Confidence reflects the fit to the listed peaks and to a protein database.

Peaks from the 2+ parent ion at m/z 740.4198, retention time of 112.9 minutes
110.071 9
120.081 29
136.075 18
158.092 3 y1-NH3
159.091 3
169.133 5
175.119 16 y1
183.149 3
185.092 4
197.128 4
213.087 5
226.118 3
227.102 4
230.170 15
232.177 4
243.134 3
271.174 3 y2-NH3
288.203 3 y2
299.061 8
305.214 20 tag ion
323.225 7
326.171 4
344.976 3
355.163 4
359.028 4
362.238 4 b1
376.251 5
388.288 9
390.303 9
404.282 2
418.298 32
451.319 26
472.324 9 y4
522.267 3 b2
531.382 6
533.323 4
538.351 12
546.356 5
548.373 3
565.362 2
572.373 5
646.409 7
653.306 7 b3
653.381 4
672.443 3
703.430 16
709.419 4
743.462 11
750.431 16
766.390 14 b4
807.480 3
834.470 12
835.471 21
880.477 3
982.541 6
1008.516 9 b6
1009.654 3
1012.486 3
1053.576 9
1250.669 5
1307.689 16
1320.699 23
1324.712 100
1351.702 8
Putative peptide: (tmtpro)-GC(cam)MLIELALR, fairly confident
Mods: a TMTpro tag on the N-terminus and carbamidomethylation on C2
Calculated monoisotopic mass: 1478.8274 Da
Mass error: -1.6 ppm
Intensity explained: 15%
Bonds covered: 7 of 9
Species: Mus musculus
Precursor neutral mass: 1478.825 Da
Stretches of unproven order: I5-E6, L7-A8
Probable co-eluting peptide: (tmtpro)-ILDGMFAVC(cam)GVPDSK(tmtpro) (3+, m/z 739.73): 451.319 -> y1; 531.382 -> b2; 538.351 -> y2; 646.409 -> b3; 653.381 -> y3; 703.430 -> b4; 750.431 -> y4; 834.470 -> b5

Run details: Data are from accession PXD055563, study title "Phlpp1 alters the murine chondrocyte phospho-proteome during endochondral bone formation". Sampled organism(s): Mus musculus. The enzyme used for digestion was trypsin. Spectra from Orbitrap Fusion Lumos.